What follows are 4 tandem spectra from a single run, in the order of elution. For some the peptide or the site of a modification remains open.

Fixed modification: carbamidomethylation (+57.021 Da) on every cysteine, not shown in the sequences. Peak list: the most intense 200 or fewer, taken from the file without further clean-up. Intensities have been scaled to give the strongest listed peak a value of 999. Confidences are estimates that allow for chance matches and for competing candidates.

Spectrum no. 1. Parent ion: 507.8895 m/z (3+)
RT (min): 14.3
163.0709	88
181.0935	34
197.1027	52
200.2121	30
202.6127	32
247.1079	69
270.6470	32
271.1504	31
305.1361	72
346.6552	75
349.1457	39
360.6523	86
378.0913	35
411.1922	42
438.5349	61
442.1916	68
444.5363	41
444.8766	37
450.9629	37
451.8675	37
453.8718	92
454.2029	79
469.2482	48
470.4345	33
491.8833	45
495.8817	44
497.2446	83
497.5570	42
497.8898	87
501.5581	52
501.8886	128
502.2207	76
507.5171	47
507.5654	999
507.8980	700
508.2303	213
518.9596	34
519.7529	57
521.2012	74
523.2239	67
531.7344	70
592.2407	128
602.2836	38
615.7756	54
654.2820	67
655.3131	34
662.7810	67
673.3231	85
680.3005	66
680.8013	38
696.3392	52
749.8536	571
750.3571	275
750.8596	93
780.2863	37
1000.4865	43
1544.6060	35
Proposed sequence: GRGPEAQEGRPAESG, carrying an aluminium ion in place of three protons (+23.958 Da) at an undetermined site
Confidence: good
Source protein: Uncharacterized protein (NVIE_027260, A0A060HVD8) | Taxon: Nitrososphaera viennensis
Interpreted peaks:
* 163.0709 = y2
* 673.3231 = y7
* 521.2012 = b5
* 592.2407 = b6
* 360.6523 = b7++
* 531.7344 = b10++
* 615.7756 = b12++
* 680.3005 = b13++
* 442.1916 = y5-H2O
* 655.3131 = y7-H2O
* 197.1027 = b2-NH3
* 523.2239 = b10-NH3++
* 501.8886 = precursor-H2O+++
* 502.2207 = precursor-H2O+++ 13C
* 680.8013 = b13++ 13C

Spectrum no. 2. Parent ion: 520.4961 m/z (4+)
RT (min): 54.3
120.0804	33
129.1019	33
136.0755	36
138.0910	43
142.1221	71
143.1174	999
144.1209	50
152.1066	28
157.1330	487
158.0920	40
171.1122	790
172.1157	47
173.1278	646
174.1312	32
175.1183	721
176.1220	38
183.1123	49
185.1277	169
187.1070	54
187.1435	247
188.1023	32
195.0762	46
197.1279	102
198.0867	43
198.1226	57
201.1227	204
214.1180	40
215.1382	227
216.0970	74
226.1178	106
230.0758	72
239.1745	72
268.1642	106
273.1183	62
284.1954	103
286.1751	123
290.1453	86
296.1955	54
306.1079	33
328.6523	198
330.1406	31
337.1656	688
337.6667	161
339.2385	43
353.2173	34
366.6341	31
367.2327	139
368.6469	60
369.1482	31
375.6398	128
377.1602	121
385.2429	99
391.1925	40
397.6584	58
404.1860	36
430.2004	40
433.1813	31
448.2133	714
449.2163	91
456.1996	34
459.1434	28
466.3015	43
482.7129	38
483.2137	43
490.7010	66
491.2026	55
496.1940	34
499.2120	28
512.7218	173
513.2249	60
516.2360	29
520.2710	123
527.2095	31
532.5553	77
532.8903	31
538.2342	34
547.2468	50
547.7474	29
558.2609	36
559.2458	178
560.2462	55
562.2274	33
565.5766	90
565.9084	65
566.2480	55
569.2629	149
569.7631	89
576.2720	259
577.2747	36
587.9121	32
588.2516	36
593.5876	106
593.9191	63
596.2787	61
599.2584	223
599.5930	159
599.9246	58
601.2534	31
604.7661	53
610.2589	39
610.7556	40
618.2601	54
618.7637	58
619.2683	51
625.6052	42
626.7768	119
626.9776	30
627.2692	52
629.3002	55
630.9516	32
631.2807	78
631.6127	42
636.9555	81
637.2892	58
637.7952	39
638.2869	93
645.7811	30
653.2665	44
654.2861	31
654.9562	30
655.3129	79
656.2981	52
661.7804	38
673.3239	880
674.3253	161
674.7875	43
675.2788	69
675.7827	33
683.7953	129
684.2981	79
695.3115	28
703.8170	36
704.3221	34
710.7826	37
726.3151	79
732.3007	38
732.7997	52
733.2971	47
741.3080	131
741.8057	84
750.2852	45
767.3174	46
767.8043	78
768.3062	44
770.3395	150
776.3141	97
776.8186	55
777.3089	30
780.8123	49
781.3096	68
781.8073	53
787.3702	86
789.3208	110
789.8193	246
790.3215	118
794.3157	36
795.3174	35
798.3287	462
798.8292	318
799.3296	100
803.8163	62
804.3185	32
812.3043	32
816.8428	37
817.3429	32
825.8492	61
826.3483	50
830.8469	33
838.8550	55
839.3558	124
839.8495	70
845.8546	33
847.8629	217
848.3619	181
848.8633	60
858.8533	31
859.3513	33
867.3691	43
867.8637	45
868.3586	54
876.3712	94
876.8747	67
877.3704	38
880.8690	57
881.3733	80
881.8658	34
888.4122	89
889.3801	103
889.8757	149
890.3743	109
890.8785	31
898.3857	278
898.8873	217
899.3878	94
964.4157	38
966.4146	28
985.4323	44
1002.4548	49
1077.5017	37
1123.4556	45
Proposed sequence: VAITVNDNDLNTNPQGTDR + a sodium ion in place of a proton (+21.982 Da) (site open)
Confidence: good
Source protein: Uncharacterized protein (NVIE_016740, A0A060HS03) | Taxon: Nitrososphaera viennensis
Interpreted peaks:
* 175.1183 = y1
* 290.1453 = y2
* 391.1925 = y3
* 448.2133 = y4
* 576.2720 = y5
* 673.3239 = y6
* 337.1656 = y6++
* 787.3702 = y7
* 888.4122 = y8
* 1002.4548 = y9
* 626.7768 = y11++
* 683.7953 = y12++
* 741.3080 = y13++
* 798.3287 = y14++
* 847.8629 = y15++
* 898.3857 = y16++
* 171.1122 = b2
* 284.1954 = b3
* 385.2429 = b4
* 158.0920 = y1-NH3
* 273.1183 = y2-NH3
* 430.2004 = y4-H2O
* 216.0970 = y4-NH3++
* 558.2609 = y5-H2O
* 559.2458 = y5-NH3
* 655.3129 = y6-H2O
* 656.2981 = y6-NH3
* 328.6523 = y6-NH3++
* 770.3395 = y7-NH3
* 985.4323 = y9-NH3
* 618.2601 = y11-NH3++
* 674.7875 = y12-H2O++
* 675.2788 = y12-NH3++
* 732.3007 = y13-H2O++
* 732.7997 = y13-NH3++
* 789.3208 = y14-H2O++
* 789.8193 = y14-NH3++
* 838.8550 = y15-H2O++
* 839.3558 = y15-NH3++
* 889.3801 = y16-H2O++
* 889.8757 = y16-NH3++
* 367.2327 = b4-H2O
* 466.3015 = b5-H2O
* 143.1174 = a2
* 516.2360 = precursor-NH3++++
* 157.1330 = internal AI-CO
* 173.1278 = internal TV-CO
* 183.1123 = internal TV-H2O
* 185.1277 = internal AI
* 187.1435 = internal IT-CO
* 197.1279 = internal IT-H2O
* 198.1226 = internal PQ-CO
* 201.1227 = internal TV
* 214.1180 = internal VN
* 215.1382 = internal IT
* 226.1178 = internal PQ
* 230.0758 = internal ND
* 268.1642 = internal AIT-H2O
* 286.1751 = internal AIT
* 330.1406 = internal NTN
* 499.2120 = internal PQGTD
* 144.1209 = a2 13C
* 172.1157 = b2 13C
* 174.1312 = internal TV-CO 13C
* 176.1220 = y1 13C
* 337.6667 = y6++ 13C
* 449.2163 = y4 13C
* 560.2462 = y5-NH3 13C
* 577.2747 = y5 13C
* 618.7637 = y11-NH3++ 13C
* 619.2683 = y11-NH3++ 13C2
* 674.3253 = y6 13C
* 675.7827 = y12-NH3++ 13C
* 684.2981 = y12++ 13C
* 733.2971 = y13-NH3++ 13C
* 741.8057 = y13++ 13C
* 790.3215 = y14-NH3++ 13C
* 798.8292 = y14++ 13C
* 799.3296 = y14++ 13C2
* 848.3619 = y15++ 13C
* 848.8633 = y15++ 13C2
* 890.3743 = y16-NH3++ 13C
* 890.8785 = y16-NH3++ 13C2
* 898.8873 = y16++ 13C
* 899.3878 = y16++ 13C2

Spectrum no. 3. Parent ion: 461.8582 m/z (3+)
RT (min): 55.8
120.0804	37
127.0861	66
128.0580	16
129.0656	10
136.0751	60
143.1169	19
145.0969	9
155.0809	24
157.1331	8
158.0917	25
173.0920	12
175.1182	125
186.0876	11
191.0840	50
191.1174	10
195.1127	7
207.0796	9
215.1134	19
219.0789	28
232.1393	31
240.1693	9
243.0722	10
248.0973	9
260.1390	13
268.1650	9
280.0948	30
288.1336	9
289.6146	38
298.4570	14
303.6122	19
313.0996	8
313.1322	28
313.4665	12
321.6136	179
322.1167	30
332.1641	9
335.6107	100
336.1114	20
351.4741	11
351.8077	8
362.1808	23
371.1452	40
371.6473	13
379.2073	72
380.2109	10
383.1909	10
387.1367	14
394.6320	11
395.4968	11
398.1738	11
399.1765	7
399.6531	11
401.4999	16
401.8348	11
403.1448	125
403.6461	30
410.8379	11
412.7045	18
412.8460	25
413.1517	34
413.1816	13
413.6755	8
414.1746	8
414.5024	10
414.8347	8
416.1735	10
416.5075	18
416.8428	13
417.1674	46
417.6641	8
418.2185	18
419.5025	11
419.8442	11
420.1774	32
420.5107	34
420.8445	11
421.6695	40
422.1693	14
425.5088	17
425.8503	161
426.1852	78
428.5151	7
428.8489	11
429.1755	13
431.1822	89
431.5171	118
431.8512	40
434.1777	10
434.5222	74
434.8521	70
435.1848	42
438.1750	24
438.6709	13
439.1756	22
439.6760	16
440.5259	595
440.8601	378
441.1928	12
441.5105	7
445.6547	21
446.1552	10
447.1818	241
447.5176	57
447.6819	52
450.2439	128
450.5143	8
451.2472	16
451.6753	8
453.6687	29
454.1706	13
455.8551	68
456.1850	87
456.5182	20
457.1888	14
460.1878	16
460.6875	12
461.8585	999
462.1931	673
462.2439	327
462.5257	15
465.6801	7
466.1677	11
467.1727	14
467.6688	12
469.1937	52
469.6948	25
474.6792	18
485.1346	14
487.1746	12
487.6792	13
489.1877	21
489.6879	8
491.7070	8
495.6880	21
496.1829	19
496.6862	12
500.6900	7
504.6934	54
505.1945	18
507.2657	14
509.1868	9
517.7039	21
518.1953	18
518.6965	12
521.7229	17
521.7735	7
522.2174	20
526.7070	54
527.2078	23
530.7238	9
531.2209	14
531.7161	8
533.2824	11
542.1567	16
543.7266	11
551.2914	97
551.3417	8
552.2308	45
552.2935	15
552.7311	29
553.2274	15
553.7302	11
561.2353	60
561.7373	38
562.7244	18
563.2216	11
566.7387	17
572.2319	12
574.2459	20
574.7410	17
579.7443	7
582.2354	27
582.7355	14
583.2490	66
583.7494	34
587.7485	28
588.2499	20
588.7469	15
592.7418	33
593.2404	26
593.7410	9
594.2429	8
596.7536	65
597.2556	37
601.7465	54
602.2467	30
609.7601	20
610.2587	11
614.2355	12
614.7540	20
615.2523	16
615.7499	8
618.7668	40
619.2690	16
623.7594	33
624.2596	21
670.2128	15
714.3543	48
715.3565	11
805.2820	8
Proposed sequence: M(ox)ALDGQYTAFGR + a calcium ion in place of two protons (+37.947 Da) (site open)
Confidence: good
Source protein: dolichyl-phosphooligosaccharide-protein glycotransferase (NVIE_025270, A0A060HUN4) | Taxon: Nitrososphaera viennensis
Interpreted peaks:
* 175.1182 = y1
* 232.1393 = y2
* 379.2073 = y3
* 450.2439 = y4
* 551.2914 = y5
* 714.3543 = y6
* 526.7070 = y9++
* 351.4741 = y9+++
* 583.2490 = y10++
* 618.7668 = y11++
* 412.8460 = y11+++
* 219.0789 = b2
* 332.1641 = b3
* 485.1346 = b4
* 542.1567 = b5
* 670.2128 = b6
* 158.0917 = y1-NH3
* 215.1134 = y2-NH3
* 362.1808 = y3-NH3
* 533.2824 = y5-H2O
* 412.7045 = y7-H2O++
* 517.7039 = y9-H2O++
* 518.1953 = y9-NH3++
* 574.2459 = y10-H2O++
* 609.7601 = y11-H2O++
* 155.0809 = b2-CH4SO
* 268.1650 = b3-CH4SO
* 191.0840 = a2
* 440.5259 = precursor-CH4SO+++
* 455.8551 = precursor-H2O+++
* 456.1850 = precursor-NH3+++
* 461.8585 = precursor+++
* 120.0804 = imm. F
* 136.0751 = imm. Y
* 351.8077 = y9+++ 13C
* 380.2109 = y3 13C
* 413.1816 = y11+++ 13C
* 440.8601 = precursor-CH4SO+++ 13C
* 441.1928 = precursor-CH4SO+++ 13C2
* 451.2472 = y4 13C
* 456.5182 = precursor-NH3+++ 13C
* 462.1931 = precursor+++ 13C
* 462.5257 = precursor+++ 13C2
* 518.6965 = y9-NH3++ 13C
* 527.2078 = y9++ 13C
* 552.2935 = y5 13C
* 583.7494 = y10++ 13C
* 610.2587 = y11-H2O++ 13C
* 619.2690 = y11++ 13C
* 715.3565 = y6 13C

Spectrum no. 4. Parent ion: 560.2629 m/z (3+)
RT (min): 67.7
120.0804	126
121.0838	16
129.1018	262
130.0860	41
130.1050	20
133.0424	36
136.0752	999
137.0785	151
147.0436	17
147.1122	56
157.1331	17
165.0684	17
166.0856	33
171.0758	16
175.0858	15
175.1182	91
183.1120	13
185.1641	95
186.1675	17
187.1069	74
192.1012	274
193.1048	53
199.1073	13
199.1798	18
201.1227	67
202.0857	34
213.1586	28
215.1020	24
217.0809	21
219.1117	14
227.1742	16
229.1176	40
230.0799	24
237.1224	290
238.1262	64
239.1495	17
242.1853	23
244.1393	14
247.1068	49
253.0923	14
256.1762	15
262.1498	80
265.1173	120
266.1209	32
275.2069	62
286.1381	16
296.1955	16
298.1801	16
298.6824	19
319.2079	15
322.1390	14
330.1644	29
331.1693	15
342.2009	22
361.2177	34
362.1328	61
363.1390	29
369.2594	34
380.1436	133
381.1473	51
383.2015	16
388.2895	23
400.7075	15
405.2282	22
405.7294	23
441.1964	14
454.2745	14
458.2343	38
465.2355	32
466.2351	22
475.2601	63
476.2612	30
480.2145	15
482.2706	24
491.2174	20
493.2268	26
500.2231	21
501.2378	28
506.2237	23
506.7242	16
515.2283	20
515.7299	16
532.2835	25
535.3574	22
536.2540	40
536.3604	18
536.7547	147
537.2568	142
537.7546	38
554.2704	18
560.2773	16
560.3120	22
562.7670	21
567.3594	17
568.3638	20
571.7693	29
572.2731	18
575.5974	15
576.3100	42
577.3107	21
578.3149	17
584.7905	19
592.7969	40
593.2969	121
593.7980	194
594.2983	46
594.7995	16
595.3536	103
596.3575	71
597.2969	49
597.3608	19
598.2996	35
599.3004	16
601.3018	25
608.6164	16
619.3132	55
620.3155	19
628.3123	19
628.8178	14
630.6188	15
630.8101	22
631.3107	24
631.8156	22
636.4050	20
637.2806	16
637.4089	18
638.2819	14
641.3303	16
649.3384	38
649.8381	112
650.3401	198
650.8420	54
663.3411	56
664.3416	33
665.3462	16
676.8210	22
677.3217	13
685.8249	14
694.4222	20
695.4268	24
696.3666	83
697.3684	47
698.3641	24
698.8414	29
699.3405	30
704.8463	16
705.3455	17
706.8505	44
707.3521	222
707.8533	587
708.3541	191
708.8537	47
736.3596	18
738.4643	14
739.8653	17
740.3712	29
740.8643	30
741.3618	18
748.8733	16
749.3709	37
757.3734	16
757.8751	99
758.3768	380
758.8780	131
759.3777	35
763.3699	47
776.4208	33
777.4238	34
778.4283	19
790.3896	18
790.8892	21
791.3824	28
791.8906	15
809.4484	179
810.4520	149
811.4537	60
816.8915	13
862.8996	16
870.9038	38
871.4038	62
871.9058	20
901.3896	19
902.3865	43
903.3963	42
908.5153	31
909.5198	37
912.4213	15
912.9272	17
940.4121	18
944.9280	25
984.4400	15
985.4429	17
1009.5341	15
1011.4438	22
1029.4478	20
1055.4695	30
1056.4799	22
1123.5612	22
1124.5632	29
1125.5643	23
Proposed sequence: YTDLIASDISTNVSR with an aluminium ion in place of three protons (+23.958 Da); the site is not settled
Confidence: fair
Interpreted peaks:
* 175.1182 = y1
* 262.1498 = y2
* 361.2177 = y3
* 475.2601 = y4
* 576.3100 = y5
* 663.3411 = y6
* 776.4208 = y7
* 265.1173 = b2
* 380.1436 = b3
* 493.2268 = b4
* 244.1393 = y2-H2O
* 458.2343 = y4-NH3
* 1055.4695 = y10-H2O
* 247.1068 = b2-H2O
* 362.1328 = b3-H2O
* 237.1224 = a2
* 465.2355 = a4
* 183.1120 = internal IS-H2O
* 187.1069 = internal VS
* 199.1798 = internal LI-CO
* 201.1227 = internal IS
* 217.0809 = internal TD
* 227.1742 = internal LI
* 229.1176 = internal DL
* 330.1644 = internal TDL
* 342.2009 = internal DLI
* 136.0752 = imm. Y
* 137.0785 = imm. Y 13C
* 238.1262 = a2 13C
* 266.1209 = b2 13C
* 331.1693 = internal TDL 13C
* 363.1390 = b3-H2O 13C
* 381.1473 = b3 13C
* 466.2351 = a4 13C
* 476.2612 = y4 13C
* 577.3107 = y5 13C
* 664.3416 = y6 13C
* 665.3462 = y6 13C2
* 1056.4799 = y10-H2O 13C

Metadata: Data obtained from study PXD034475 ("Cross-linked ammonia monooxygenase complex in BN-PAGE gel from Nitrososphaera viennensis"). Taxonomy: Nitrososphaera viennensis EN76. Conditions of this sample: strain: EN76; material: membrane protein complex (ammonia monooxygenase band); treatment: DSSO cross-linking; medium: freshwater medium with ammonium chloride and pyruvate, continuous culture; extract: DDM membrane extract, BN-PAGE band 7. The digesting enzyme was trypsin. Recorded with HCD fragmentation (instrument: Q Exactive HF).